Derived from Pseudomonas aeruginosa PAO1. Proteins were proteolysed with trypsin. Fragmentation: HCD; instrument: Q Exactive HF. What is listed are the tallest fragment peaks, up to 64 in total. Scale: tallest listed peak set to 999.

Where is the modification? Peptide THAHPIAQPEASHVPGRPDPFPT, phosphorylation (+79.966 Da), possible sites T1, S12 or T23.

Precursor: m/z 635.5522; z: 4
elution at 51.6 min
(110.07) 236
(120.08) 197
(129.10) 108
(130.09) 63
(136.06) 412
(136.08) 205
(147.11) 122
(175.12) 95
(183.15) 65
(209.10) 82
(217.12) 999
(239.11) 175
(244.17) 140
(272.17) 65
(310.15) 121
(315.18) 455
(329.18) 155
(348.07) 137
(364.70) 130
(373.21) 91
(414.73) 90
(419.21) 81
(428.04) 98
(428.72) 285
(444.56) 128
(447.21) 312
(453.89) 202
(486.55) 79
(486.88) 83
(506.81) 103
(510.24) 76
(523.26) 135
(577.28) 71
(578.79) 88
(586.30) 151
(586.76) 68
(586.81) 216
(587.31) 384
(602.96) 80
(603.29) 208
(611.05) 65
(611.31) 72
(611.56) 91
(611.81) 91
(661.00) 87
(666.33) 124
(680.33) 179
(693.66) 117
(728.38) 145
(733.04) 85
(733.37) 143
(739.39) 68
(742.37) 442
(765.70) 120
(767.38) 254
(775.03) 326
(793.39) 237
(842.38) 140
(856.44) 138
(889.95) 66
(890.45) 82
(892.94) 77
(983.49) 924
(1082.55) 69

The modification is placed on S12, which gives THAHPIAQPEAS[Phospho]HVPGRPDPFPT. Checked against b2 at 239.11, b8++ at 428.72 and b4 at 447.21: S12 fits, no fit for T1. Ion evidence (y2 at 217.12, b21+++ at 775.03 and y9 at 983.49) fits S12, not T23.

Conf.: 99%
Assigned peaks: 217.12 (y2); 983.49 (y9); 775.03 (b21+++); 447.21 (b4); 428.72 (b8++); 793.39 (y15-H3PO4++); 110.07 (imm H); 120.08 (imm F); 680.33 (b13-H3PO4++); 239.11 (b2); 329.18 (b6++); 728.38 (b7); 842.38 (y15++); 856.44 (b8); 523.26 (int(PGRPD)); 364.70 (b7++); 310.15 (b3); 693.66 (b19+++); 611.81 (b12-H3PO4++); 209.10 (int(HA)); 419.21 (a4); 486.55 (b13+++); 892.94 (y17-H3PO4++); 611.05 (precursor-H3PO4++++)